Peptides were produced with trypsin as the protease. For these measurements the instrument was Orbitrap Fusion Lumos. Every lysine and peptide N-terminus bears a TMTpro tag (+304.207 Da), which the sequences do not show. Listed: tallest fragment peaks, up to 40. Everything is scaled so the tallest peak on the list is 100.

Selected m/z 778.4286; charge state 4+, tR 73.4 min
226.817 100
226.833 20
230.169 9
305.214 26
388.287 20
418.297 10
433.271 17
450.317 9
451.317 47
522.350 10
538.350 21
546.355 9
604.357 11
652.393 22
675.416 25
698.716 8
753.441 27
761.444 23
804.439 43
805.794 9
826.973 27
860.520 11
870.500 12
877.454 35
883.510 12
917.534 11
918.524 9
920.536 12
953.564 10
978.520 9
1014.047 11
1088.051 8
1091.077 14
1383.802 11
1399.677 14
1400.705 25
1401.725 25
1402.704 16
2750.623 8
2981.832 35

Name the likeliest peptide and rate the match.
IADEAITSDKLM[Oxidation]NMSITNSK (0.85); alternatively IADEAITSDKLMNM[Oxidation]SITNSK (0.15)
The site of the modification is ambiguous.

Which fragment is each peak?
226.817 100 ?
226.833 20 ?
230.169 9 ?
305.214 26 tag ion
388.287 20 ?
418.297 10 b1
433.271 17 ?
450.317 9 ?
451.317 47 y1
522.350 10 ?
538.350 21 y2
546.355 9 ?
604.357 11 b3
652.393 22 y3
675.416 25 ?
698.716 8 ?
753.441 27 y4
761.444 23 ?
804.439 43 b5
805.794 9 ?
826.973 27 b10^2+
860.520 11 ?
870.500 12 ?
877.454 35 ?
883.510 12 b11^2+
917.534 11 b6
918.524 9 ?
920.536 12 ?
953.564 10 y6
978.520 9 ?
1014.047 11 b13^2+
1088.051 8 ?
1091.077 14 ?
1383.802 11 ?
1399.677 14 ?
1400.705 25 ?
1401.725 25 ?
1402.704 16 ?
2750.623 8 ?
2981.832 35 ?

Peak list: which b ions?
b1, b3, b5, b6, b10, b11 and b13.

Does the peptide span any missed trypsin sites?
Missed after K10; count 1.

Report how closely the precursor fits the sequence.
The calculated value is m/z 778.4278, and the resulting error is +1.0 ppm.